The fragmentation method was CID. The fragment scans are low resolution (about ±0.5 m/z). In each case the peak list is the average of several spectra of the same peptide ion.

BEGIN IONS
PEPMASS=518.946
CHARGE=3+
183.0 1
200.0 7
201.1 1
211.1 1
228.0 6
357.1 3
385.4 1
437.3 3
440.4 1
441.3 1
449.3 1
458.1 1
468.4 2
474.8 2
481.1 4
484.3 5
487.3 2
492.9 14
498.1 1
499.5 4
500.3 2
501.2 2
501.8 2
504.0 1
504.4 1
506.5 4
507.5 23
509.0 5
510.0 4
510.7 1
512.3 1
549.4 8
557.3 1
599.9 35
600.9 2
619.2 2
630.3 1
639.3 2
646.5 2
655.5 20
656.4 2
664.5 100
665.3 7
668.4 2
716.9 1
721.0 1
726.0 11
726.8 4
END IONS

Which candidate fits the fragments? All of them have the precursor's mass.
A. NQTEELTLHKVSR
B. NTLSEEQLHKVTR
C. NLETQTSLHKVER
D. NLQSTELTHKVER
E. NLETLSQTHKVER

E; NLETLSQTHKVER. b and y ions matched to peaks: 2 for A, 2 for B, 9 for C, 10 for D and 12 for E.

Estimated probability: 99%
Annotated peaks:
| m/z | ion |
|---|---|
| 228.0 | b2 |
| 357.1 | b3 |
| 492.9 | y8²⁺ |
| 549.4 | y9²⁺ |
| 599.9 | y10²⁺ |
| 655.5 | y11-H2O²⁺ |
| 664.5 | y11²⁺ |